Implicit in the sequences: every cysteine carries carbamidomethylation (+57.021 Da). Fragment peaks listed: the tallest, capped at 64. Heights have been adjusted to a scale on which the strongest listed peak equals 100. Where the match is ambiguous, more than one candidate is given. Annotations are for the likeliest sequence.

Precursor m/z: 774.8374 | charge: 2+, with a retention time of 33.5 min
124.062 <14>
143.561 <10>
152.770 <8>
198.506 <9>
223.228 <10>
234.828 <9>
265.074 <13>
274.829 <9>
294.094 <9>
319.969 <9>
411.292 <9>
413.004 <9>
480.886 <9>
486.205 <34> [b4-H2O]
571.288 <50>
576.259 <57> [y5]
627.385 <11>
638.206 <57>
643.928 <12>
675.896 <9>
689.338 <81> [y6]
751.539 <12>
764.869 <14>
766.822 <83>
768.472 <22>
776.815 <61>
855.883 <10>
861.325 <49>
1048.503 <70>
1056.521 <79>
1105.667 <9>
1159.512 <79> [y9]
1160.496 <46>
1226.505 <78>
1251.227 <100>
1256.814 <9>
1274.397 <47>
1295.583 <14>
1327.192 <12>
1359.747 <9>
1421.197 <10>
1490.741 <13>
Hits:
  EM[Oxidation]LNLY[Phospho]IENEGK, 0.90
Modifications: oxidation on M2 and phosphorylation on Y6
Molecular formula: C63H102N15O26PS
Intensity explained: 20%
Cleavages seen: 3 of 11
Taxon: Homo sapiens
Neutral mass: 1547.660 Da

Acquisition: Sample species: Homo sapiens. Sample conditions: strain: HEK293T; material: cell lysate; extract: TiO2 phosphopeptide enrichment. Digestion protease: trypsin.